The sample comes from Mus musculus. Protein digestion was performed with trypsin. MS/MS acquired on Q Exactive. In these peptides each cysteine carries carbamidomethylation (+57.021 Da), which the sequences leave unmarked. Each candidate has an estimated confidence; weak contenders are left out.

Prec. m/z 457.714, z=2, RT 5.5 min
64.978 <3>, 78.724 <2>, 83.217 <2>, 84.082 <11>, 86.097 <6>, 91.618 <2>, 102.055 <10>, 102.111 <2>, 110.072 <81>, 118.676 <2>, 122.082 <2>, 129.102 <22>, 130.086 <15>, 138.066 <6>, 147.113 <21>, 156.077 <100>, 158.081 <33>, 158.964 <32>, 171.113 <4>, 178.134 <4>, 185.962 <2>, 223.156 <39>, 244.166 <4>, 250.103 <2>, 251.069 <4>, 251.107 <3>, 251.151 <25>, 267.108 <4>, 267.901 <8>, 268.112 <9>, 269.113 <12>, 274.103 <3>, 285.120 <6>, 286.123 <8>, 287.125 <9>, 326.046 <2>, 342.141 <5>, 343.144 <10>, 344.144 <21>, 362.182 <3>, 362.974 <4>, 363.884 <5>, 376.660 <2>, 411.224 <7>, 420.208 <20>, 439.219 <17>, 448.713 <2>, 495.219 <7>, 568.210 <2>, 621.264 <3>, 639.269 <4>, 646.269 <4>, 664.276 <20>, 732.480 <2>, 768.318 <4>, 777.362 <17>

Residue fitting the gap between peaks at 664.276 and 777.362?
It works out to 113.086, which fits leucine or isoleucine (L/I) (residue mass 113.084).

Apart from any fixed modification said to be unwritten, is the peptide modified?
No modifications to list.

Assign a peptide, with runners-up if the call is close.
HIEDSGEK
Reliability: 0.98

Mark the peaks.
immonium K-NH3 84.082
immonium L/I 86.097
immonium E 102.055
immonium H 110.072
y1-H2O+ 129.102
y1-NH3+ 130.086
y1+ 147.113
a2+ 223.156
b2+ 251.151
SGE internal 274.103
b3-H2O+ 362.182
y4+ 420.208
precursor-H2O++ 448.713
b4+ 495.219
b6-H2O+ 621.264
b6+ 639.269
y6-H2O+ 646.269
y6+ 664.276
b7+ 768.318
y7+ 777.362

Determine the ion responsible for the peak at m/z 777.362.
The ion at m/z 777.362 is y7+, corresponding to the last 7 residues (IEDSGEK), charge 1+.

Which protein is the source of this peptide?
Secretogranin-1 (Chgb, P16014), residues 186 to 193.

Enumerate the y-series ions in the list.
y1, y4, y6 and y7.